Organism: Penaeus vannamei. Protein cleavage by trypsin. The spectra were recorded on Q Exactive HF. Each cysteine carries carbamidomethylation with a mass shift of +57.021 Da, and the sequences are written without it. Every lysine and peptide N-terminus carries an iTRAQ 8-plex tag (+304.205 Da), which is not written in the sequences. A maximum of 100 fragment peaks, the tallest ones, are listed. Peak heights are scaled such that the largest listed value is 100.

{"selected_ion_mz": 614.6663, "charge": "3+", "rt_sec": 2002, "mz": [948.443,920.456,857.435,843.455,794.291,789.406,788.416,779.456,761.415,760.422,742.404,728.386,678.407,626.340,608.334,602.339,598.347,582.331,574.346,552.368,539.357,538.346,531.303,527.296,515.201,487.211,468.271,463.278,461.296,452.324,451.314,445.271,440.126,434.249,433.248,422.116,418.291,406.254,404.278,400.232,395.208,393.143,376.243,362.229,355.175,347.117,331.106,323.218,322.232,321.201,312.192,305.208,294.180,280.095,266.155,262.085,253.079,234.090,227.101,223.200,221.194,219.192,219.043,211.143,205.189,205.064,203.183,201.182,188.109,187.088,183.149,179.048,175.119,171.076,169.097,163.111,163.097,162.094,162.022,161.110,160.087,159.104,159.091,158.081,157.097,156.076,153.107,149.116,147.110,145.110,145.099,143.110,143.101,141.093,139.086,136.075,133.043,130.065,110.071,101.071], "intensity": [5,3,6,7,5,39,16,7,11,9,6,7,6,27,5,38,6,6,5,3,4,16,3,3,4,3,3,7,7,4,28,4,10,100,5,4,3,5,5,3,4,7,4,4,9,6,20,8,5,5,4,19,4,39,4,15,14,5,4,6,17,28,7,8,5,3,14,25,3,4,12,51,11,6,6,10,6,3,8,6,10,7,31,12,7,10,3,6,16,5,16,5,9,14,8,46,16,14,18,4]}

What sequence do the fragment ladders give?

The precursor appears at m/z 614.6663 with charge 3+; its neutral mass is 1840.977 Da.

Reading the y ions from the C-terminus, with water plus a proton (19.018) as the start:
y1 451.314: +432.296 = K(+304.21)
y2 538.346: +87.032 = S
y4 742.404: +204.058 = a mass that would fit G + M(+15.99)
y5 843.455: +101.051 = T
Interval from the last y ion to the full peptide (MH+): 998.53 = unidentified residues

Series: b; read from: N-terminus; start: a proton (1.007):
b1 362.229: +361.222 = G with the terminal +304.21
b2 463.278: +101.049 = T
b3 626.340: +163.062 = Y
b4 789.406: +163.066 = Y

From b 789.406, y 843.455 and the neutral mass: 210.13 = a mass that would fit L/I + P

These steps get as far as GTYY[210.13 Da]T[204.058 Da]SK, leaving the gaps open.

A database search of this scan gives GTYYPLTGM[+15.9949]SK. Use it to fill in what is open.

PL weighs 210.137, for the gap of 210.13.
GM[+15.9949] weighs 204.057, for the gap of 204.058.
Total: 1840.985 Da calculated, 1840.977 Da from the precursor.

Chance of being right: 99%
Peaks accounted for: 136.075 = immonium Y | 789.406 = b4 | 451.314 = y1 | 626.340 = b3 | 538.346 = y2 | 463.278 = b2 | 843.455 = y5 | 779.456 = y5-CH4SO | 742.404 = y4 | 678.407 = y4-CH4SO | 598.347 = a3 | 608.334 = b3-H2O | 445.271 = b2-H2O | 362.229 = b1 | 527.296 = y7++